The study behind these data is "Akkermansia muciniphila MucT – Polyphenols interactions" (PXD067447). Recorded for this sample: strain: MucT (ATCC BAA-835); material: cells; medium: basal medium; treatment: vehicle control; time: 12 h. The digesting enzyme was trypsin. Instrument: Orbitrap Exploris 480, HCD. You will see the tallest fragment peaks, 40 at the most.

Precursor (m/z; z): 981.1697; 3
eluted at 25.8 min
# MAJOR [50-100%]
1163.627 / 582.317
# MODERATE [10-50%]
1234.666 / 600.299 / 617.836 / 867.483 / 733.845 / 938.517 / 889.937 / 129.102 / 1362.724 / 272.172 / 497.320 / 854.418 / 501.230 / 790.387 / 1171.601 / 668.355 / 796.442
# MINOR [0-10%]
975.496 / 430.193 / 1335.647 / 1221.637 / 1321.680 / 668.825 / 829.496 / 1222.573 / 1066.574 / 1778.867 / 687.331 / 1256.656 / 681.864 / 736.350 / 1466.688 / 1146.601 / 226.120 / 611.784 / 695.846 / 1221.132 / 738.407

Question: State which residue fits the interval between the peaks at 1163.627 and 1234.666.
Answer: gap=71.039; residue=alanine (A); residue mass=71.037

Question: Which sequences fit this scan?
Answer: DGKEAVSKDYEIMLQAPQAAQGNPKPR
Estimated probability: 99%

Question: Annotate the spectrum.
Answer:
- y11, 1163.627
- y11++, 582.317
- y12, 1234.666
- b6, 600.299
- y12++, 617.836
- y8, 867.483
- b13++, 733.845
- y9, 938.517
- b16++, 889.937
- y13, 1362.724
- y2, 272.172
- y4, 497.320
- b15++, 854.418
- b5, 501.230
- b14++, 790.387
- y21++, 1171.601
- y7, 796.442
- p-NH3+++, 975.496
- b4, 430.193
- b12, 1335.647
- y22++ isotope, 1221.637
- y10, 1066.574
- b16, 1778.867
- b7, 687.331
- y23++, 1256.656
- y13++, 681.864
- b13, 1466.688
- y11-NH3, 1146.601
- PQ internal, 226.120
- b11++, 611.784
- y22++, 1221.132
- y14++, 738.407

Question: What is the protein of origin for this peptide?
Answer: Beta-hexosaminidase Amuc_2136 (Amuc_2136, B2UPR7), residues 86 to 112.

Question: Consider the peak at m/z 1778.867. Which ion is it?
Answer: What appears at m/z 1778.867 is b16, namely the first 16 residues (DGKEAVSKDYEIMLQA), charge 1+.